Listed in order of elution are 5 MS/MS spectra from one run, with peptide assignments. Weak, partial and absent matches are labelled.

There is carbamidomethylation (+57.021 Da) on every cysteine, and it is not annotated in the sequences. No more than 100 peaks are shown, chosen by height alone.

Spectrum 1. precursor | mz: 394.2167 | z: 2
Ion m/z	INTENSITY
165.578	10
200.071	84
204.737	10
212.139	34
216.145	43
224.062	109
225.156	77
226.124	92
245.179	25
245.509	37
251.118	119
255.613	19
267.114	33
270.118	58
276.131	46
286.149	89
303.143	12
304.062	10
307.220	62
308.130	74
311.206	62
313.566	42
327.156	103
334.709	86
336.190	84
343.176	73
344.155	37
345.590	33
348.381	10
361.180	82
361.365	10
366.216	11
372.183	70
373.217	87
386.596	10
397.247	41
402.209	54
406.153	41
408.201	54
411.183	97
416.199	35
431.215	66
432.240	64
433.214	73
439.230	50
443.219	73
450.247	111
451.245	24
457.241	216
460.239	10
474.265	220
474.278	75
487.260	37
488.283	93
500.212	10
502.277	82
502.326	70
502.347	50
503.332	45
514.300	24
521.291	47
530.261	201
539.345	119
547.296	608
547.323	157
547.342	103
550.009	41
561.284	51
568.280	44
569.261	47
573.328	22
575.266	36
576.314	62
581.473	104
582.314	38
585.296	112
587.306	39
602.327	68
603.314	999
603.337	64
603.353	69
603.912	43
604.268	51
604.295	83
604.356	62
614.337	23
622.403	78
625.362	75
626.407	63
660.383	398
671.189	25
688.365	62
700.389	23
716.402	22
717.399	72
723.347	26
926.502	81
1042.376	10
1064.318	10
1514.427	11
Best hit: AIELGER
ID confidence: fairly confident
Alternatives: none in contention
Peaks accounted for: 603.314 [y5], 474.265 [y4], 457.241 [y4-NH3], 585.296 [y5-H2O], 286.149 [y2-H2O], 361.180 [y3], 343.176 [y3-H2O], 344.155 [y3-NH3], 716.402 [y6]

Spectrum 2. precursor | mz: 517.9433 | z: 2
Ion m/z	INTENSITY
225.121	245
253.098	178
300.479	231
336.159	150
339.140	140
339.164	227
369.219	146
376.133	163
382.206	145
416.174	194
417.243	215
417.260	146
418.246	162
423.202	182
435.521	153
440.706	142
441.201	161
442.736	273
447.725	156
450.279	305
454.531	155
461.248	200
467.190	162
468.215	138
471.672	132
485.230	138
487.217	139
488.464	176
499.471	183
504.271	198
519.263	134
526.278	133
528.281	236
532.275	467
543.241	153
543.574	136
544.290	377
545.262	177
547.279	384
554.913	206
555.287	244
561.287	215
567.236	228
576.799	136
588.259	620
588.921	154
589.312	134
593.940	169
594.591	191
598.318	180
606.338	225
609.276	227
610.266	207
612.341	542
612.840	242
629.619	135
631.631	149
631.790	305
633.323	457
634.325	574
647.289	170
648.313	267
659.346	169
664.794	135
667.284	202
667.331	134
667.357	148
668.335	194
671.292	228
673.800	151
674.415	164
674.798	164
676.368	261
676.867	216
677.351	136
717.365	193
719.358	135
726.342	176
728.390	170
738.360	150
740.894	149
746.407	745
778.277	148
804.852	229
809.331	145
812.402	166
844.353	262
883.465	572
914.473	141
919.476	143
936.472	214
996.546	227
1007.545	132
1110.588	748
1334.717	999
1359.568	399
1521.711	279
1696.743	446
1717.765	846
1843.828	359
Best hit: none found

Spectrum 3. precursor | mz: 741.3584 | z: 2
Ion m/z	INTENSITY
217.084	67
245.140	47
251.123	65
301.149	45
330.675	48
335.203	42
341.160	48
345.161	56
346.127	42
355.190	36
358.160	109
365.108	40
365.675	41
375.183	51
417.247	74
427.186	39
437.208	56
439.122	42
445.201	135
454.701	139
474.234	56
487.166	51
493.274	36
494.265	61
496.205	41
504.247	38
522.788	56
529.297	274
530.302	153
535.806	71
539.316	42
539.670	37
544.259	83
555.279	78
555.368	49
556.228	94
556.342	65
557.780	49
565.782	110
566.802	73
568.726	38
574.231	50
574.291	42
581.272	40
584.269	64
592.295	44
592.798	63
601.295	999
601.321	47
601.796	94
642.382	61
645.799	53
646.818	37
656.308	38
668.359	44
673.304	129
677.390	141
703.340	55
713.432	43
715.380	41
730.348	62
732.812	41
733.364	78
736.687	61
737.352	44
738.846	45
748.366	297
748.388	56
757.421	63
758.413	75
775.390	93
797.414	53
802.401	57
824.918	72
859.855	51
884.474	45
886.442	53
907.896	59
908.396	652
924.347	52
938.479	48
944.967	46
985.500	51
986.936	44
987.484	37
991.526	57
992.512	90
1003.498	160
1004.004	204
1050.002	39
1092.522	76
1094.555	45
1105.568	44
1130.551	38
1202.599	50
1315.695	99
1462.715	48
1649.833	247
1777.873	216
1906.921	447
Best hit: unidentified

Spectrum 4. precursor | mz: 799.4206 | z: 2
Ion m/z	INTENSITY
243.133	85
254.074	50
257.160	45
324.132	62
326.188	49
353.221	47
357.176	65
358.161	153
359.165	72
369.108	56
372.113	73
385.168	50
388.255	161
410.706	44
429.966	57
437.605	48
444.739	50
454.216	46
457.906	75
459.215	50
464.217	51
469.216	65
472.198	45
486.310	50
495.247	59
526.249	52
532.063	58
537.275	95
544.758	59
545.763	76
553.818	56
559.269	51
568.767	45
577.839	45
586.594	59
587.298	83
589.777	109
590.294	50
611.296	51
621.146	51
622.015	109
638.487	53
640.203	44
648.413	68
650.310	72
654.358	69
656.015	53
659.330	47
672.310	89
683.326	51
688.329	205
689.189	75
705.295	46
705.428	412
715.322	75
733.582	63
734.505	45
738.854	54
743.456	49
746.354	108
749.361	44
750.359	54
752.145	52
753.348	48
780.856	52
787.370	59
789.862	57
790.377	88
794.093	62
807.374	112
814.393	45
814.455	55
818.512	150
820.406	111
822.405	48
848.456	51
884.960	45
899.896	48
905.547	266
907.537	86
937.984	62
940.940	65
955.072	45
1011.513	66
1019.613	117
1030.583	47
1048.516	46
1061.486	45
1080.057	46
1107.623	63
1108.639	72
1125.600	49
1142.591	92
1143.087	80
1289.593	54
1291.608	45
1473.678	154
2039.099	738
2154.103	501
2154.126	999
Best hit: unknown

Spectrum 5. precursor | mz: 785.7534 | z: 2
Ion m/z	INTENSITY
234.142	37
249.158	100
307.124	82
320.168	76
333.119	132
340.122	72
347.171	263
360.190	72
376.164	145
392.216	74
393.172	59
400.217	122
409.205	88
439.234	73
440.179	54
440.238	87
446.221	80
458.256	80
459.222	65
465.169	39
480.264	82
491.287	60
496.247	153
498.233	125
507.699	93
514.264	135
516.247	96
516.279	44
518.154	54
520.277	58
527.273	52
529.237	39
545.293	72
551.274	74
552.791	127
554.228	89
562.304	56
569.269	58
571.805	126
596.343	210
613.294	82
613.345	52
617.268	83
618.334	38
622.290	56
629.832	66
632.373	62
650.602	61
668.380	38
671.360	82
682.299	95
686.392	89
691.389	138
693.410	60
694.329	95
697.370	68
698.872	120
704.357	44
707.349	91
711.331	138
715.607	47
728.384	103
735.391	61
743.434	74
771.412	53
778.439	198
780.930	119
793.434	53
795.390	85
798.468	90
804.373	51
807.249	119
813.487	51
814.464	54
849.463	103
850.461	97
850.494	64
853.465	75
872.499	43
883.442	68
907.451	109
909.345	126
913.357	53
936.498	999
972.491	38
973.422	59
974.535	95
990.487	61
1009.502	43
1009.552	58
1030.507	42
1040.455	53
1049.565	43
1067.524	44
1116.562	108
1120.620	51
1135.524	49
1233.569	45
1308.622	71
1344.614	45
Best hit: no confident match

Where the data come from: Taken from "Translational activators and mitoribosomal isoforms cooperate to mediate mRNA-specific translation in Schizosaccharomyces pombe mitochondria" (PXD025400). The sample comes from Schizosaccharomyces pombe 927. The study identifies translational activators (Cbp7, Cbp8) and partners controlling Cytb and Cox1 synthesis in fission yeast mitochondria. cMyc-tagged Cbp7, Mrh5 and Ppr4 were immunoprecipitated from mitochondrial extracts, with an untagged wild type as control, and co-purifying proteins were identified by LC-MS/MS. The sample: material: mitochondria; extract: anti-cMyc immunoprecipitate. Proteins were subjected to digestion with trypsin. Mass spectrometer used: timsTOF Pro.